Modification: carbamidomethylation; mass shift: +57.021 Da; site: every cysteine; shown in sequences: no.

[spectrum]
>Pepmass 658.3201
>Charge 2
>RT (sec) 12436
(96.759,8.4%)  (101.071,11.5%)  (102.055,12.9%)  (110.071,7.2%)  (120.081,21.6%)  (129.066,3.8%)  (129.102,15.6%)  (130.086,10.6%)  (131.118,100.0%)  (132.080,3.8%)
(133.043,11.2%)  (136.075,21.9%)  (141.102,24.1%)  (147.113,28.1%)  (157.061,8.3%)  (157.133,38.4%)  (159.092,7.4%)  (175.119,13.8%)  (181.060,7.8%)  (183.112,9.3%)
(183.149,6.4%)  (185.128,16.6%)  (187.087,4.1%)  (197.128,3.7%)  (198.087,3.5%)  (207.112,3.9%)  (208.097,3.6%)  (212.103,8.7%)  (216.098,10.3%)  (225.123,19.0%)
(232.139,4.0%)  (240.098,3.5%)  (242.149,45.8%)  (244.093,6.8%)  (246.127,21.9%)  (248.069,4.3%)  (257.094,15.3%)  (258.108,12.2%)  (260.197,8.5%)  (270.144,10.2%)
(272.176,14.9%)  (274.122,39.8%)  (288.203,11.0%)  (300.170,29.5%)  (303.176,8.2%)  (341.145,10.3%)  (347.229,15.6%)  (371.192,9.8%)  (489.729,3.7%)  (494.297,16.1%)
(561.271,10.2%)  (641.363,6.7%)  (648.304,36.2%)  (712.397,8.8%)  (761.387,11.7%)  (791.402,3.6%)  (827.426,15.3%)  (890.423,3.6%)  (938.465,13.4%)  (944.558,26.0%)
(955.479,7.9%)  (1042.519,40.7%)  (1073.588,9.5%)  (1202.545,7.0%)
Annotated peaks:
| m/z | ion |
|---|---|
| 147.113 | y1 +K |
| 260.197 | y2 +I |
| 347.229 | y3 +S |
| 494.297 | y4 +F |
| 641.363 | y5 +F |
| 712.397 | y6 +A |
| 827.426 | y7 +D |
| 955.479 | y8 +Q |
| 1042.519 | y9 +S |
| 1202.545 | y10 +C |
| 274.122 | b2 +LC |
| 129.102 | y1-H2O |
| 130.086 | y1-NH3 |
| 938.465 | y8-NH3 |
| 246.127 | a2 |
| 101.071 | imm. Q |
| 120.081 | imm. F |
| 133.043 | imm. C(cam) |
Putative peptide: LCSQDAFFSIK
Certainty: 0.99
Monoisotopic mass: 1314.6278 Da | Precursor mass error: -1.7 ppm | Cleavages seen: 10 of 10 | Neutral mass: 1314.626 Da | Residues the ladder does not order: none

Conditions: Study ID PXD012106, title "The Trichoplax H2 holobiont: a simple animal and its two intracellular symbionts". The origin of the sample is Trichoplax sp. H2. Experimental condition: material: whole animals. Enzyme used for proteolysis: trypsin. Instrument and fragmentation method: Q Exactive, HCD.